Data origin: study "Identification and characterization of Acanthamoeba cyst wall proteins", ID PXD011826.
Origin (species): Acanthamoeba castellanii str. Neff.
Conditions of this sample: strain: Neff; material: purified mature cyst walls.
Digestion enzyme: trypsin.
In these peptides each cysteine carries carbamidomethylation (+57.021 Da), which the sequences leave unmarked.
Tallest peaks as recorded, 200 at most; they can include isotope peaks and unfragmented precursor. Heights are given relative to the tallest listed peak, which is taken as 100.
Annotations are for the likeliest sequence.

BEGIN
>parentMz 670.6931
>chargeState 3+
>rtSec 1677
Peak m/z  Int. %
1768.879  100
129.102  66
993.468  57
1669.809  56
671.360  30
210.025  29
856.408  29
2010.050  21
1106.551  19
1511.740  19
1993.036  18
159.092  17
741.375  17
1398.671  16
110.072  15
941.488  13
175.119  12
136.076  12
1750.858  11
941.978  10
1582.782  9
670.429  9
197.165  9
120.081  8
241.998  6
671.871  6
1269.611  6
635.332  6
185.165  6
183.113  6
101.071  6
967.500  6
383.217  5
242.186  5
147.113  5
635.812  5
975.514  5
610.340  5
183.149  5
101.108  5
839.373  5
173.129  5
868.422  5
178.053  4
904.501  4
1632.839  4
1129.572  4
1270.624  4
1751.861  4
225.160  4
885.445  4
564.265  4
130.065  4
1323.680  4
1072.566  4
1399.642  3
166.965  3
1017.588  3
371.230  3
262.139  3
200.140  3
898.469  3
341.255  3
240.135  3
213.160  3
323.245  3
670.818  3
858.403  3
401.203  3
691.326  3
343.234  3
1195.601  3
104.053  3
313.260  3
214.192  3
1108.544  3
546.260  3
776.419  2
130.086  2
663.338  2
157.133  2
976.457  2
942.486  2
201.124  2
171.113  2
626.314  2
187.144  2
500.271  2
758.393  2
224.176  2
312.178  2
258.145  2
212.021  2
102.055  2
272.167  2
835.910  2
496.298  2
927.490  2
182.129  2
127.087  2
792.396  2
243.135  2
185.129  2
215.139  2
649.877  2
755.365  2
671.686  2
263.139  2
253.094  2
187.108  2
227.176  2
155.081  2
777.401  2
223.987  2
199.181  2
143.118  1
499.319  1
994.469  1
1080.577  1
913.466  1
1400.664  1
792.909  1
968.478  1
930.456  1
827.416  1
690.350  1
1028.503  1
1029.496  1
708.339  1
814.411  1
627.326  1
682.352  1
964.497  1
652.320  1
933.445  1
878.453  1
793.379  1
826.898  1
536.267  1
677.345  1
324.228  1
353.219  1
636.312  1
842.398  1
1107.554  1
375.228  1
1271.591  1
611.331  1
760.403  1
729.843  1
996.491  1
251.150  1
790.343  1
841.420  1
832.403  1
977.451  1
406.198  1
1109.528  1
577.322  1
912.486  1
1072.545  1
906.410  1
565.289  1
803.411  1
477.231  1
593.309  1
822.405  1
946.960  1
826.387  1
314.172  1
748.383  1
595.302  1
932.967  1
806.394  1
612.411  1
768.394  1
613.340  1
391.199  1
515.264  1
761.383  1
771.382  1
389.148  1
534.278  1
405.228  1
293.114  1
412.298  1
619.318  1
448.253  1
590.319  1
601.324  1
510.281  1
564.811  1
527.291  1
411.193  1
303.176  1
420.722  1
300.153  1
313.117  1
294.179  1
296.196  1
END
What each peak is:
- y1 +R, 175.12
- y2 +H, 312.18
- y3 +A, 383.22
- y4 +I, 496.30
- y5 +N, 610.34
- y6 +M, 741.38
- y7 +D, 856.41
- y8 +H, 993.47
- y9 +L, 1106.55
- y10 +Y, 1269.61
- y11 +E, 1398.67
- y12 +I, 1511.74
- y13 +A, 1582.78
- y14 +S, 1669.81
- y15 +V, 1768.88
- y16^2+ +I, 941.49
- b2 +KI, 242.19
- b3 +V, 341.26
- b5 +SA, 499.32
- b6 +I, 612.41
- b7^2+ +E, 371.23
- b8 +Y, 904.50
- b9 +L, 1017.59
- y5-NH3, 593.31
- y7-NH3, 839.37
- y10-H2O^2+, 626.31
- y11-NH3^2+, 691.33
- y14-NH3^2+, 826.90
- y15-H2O, 1750.86
- y16-NH3^2+, 932.97
- b2-H2O, 224.18
- b2-NH3, 225.16
- b3-H2O, 323.25
- b3-NH3, 324.23
- a1, 101.11
- a2, 214.19
- a3, 313.26
- prec, 2010.05
- internal AI-CO, 157.13
- internal AI, 185.13
- internal IV-CO, 185.17
- internal VS, 187.11
- internal IV, 213.16
- internal IE-CO, 215.14
- internal VSA-H2O, 240.14
- internal IE, 243.14
- internal LH, 251.15
- internal HD, 253.09
- internal VSA, 258.15
- internal EY, 293.11
- internal AIE, 314.17
- internal SAIE, 401.20
- internal IEY, 406.20
- internal AIEY, 477.23
- immonium E, 102.06
- immonium M, 104.05
- immonium H, 110.07
- immonium Y, 136.08
- y8 M+1, 994.47
- y9 M+1, 1107.55
- y10 M+1, 1270.62
- y15-H2O M+1, 1751.86
Best hit: KIVSAIEYLHDMNIAHR (0.99)
Mods: none
Monoisotopic mass: 2009.0517 Da
Error: +2.9 ppm
Explained intensity: 55%
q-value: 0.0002
Protein match: Protein serine/threonine kinase (ACA1_139540, L8GMM0)
Protein's organism: Acanthamoeba castellanii
Neutral mass: 2009.057 Da
Order not shown by the fragments: none